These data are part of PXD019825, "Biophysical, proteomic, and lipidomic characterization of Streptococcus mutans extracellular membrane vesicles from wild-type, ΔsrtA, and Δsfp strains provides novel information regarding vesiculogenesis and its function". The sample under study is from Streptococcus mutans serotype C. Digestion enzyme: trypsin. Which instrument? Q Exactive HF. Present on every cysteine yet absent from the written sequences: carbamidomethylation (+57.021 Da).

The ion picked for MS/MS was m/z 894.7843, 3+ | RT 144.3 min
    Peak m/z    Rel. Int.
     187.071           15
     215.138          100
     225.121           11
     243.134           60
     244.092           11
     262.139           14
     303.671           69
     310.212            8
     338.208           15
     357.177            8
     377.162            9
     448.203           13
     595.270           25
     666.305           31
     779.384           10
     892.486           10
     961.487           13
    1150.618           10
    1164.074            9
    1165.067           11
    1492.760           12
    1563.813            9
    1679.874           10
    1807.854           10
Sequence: ELIGEGYLEDATELEKLLAFADDK
Certainty: 0.90
Formula: C120H188N26O43
Cleavages seen: 11 of 23
Protein match: Alpha-1,4 glucan phosphorylase (glgP, A0AAX1K2T9)
Position in protein: 434-457
Order not fixed by the main ion series: E1-L2, G4-D10, T12-K16, D23-K24
Ions assigned: {"internal-GE": 187.071, "a2": 215.138, "b2-H2O": 225.121, "b2": 243.134, "internal-GEG": 244.092, "y2": 262.139, "b3-H2O": 338.208, "internal-IGEG": 357.177, "y3": 377.162, "y4": 448.203, "y5": 595.270, "y6": 666.305, "y7": 779.384, "y8": 892.486, "y21++": 1164.074, "y13": 1492.760, "y14": 1563.813}